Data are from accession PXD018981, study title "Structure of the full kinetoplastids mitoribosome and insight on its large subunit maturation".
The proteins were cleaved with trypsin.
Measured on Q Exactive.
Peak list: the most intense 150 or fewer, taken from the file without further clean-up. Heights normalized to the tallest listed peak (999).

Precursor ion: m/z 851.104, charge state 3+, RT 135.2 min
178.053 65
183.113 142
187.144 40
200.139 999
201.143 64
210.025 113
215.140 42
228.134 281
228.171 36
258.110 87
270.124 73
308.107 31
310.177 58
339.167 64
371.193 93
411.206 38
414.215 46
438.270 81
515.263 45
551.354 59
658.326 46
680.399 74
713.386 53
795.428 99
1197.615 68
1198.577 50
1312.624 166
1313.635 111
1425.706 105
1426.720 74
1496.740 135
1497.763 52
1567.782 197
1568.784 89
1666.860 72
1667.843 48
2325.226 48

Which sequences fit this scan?
1. NIWTIEQVAALDSDTVDELKYK | very strong

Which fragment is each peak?
y_2 at 310.177, y_3 at 438.270, y_4 at 551.354, y_5 at 680.399, y_6 at 795.428, y_10 at 1197.615, y_11 at 1312.624, y_12 at 1425.706, y_13 at 1496.740, y_14 at 1567.782, y_15 at 1666.860, b_2 at 228.134, b_3 at 414.215, b_4 at 515.263, a_2 at 200.139, int. TI-CO at 187.144, int. TI at 215.140, int. EQ at 258.110, int. IEQ at 371.193, a_2+i at 201.143, y_11+i at 1313.635, y_12+i at 1426.720, y_14+i at 1568.784